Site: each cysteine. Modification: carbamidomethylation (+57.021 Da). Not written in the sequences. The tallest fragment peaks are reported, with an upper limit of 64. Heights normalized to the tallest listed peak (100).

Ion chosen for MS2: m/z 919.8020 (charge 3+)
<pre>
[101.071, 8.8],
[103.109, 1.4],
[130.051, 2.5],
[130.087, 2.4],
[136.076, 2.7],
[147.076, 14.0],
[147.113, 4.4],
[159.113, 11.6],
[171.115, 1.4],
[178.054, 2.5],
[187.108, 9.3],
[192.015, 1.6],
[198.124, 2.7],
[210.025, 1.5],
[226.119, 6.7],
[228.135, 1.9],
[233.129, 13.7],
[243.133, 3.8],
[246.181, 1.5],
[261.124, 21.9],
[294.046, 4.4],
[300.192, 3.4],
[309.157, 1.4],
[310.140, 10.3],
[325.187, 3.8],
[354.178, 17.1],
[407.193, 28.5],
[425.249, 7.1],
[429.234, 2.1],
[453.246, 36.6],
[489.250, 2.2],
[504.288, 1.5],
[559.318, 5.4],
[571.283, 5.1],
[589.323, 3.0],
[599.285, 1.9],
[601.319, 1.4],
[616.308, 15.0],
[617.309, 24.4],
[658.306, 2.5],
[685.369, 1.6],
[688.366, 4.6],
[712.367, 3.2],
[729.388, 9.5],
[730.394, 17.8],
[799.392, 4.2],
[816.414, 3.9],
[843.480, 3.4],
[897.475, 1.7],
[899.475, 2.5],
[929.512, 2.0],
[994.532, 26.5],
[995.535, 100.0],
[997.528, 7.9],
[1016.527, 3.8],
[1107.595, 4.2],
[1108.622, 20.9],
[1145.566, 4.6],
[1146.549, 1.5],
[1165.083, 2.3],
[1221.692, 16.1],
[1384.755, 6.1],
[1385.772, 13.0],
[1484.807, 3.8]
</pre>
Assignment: SVLEAENSAEREALLESLQEGQQVK
How sure: very likely
Elemental formula: C115H193N33O45; Calculated mass: 2756.3828 Da; Mass error: +0.5 ppm; Explained intensity: 14%; Bonds covered: 12 of 24; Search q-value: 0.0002; Precursor neutral mass: 2756.384 Da
Annotation:
* 101.071 = imm Q
* 130.087 = y1-NH3
* 147.113 = y1
* 159.113 = a2
* 187.108 = b2
* 246.181 = y2
* 300.192 = b3
* 429.234 = b4
* 559.318 = y5
* 658.306 = b12++
* 688.366 = y6
* 799.392 = y7-NH3
* 816.414 = y7
* 929.512 = y8
* 1016.527 = y9
* 1145.566 = y10
* 1165.083 = y21++

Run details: The protease here was trypsin. Acquired on Orbitrap Fusion. Fragment m/z values are singly charged equivalents where a charge could be assigned, and as recorded otherwise.